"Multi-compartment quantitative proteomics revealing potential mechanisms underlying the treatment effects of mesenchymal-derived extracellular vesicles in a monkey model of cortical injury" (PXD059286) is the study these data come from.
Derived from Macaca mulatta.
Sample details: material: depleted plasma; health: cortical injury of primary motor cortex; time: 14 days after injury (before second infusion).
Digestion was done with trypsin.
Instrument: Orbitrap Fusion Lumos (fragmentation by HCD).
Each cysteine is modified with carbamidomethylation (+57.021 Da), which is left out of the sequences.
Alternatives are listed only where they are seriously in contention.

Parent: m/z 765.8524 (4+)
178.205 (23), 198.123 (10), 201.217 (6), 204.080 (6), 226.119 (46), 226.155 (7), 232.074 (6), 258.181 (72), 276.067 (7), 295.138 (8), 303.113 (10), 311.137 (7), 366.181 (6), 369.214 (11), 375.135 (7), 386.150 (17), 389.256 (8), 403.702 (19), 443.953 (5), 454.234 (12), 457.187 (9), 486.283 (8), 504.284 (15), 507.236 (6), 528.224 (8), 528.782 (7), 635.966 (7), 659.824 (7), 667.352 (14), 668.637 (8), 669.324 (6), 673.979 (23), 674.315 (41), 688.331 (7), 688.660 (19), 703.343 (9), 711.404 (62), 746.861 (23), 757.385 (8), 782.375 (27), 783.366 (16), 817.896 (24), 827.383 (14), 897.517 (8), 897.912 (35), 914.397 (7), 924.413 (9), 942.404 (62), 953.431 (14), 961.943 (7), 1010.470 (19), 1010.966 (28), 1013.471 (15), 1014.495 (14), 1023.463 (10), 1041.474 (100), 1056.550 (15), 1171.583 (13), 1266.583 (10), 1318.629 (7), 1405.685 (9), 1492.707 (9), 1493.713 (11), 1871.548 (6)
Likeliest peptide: KLFDYCDVPQCAASSFDCGKPQVEPK[Methyl] (prob. 0.50); else KLFDYCDVPQCAASSFDCGKPQVE[Methyl]PK (prob. 0.25)
The peaks do not settle the modification site.
Identified fragments for the first candidate: 198.123 internal PQ-CO, 204.080 internal CA-CO, 226.119 internal PQ, 226.155 internal KP, 232.074 internal CA, 258.181 y2, 276.067 internal CD, 303.113 internal CAA, 369.214 y3-H2O, 375.135 internal CDV, 386.150 internal PQC, 389.256 b3, 454.234 internal PQVE, 457.187 internal PQCA, 504.284 b4, 528.224 internal PQCAA, 528.782 y9²⁺, 659.824 y11²⁺, 667.352 b5, 673.979 y18³⁺, 674.315 y18³⁺ M+1, 703.343 y12²⁺, 711.404 y6, 746.861 y13²⁺, 782.375 y14²⁺, 817.896 y15²⁺, 827.383 b6, 897.912 y16²⁺, 942.404 b7, 953.431 y17-NH3²⁺, 961.943 y17²⁺, 1010.470 y18²⁺, 1010.966 y18²⁺ M+1, 1013.471 a8, 1023.463 b8-H2O, 1041.474 b8, 1056.550 y9, 1171.583 y10, 1266.583 b10, 1405.685 y12, 1492.707 y13, 1493.713 y13 M+1